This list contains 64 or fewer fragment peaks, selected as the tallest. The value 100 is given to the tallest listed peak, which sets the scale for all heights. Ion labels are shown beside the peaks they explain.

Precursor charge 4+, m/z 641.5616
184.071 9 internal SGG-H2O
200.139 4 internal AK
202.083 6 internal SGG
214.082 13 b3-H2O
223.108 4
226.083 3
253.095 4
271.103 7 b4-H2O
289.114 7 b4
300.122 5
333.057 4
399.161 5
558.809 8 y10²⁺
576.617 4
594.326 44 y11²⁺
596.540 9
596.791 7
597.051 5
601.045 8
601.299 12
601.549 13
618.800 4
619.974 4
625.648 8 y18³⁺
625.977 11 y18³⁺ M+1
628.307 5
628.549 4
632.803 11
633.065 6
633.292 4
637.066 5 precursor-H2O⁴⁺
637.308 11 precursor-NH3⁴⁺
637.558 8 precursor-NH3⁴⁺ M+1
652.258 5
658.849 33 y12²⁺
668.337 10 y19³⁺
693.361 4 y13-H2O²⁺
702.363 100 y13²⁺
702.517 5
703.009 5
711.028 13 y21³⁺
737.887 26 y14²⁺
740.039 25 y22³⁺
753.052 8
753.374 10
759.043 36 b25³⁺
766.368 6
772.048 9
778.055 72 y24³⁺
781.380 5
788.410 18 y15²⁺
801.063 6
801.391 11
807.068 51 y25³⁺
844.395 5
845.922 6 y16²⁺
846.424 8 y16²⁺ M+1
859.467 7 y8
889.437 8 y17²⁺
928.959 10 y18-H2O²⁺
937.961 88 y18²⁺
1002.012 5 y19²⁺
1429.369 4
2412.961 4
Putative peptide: GSSGGSGAKPSDTASEATRPATSTLNR
Match confidence: very high
Not ruled out: none
Chemical formula: C101H171N35O43; Theoretical neutral mass: 2562.2270 Da; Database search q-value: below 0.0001; Measured neutral mass: 2562.217 Da

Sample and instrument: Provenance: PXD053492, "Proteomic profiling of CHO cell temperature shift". The sample comes from Cricetulus griseus. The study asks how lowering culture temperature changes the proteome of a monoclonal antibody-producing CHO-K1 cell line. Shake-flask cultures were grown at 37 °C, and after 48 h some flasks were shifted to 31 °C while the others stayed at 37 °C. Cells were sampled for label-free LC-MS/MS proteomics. The proteins were cleaved with trypsin. The measurements used Orbitrap Eclipse as the mass spectrometer and HCD for fragmentation.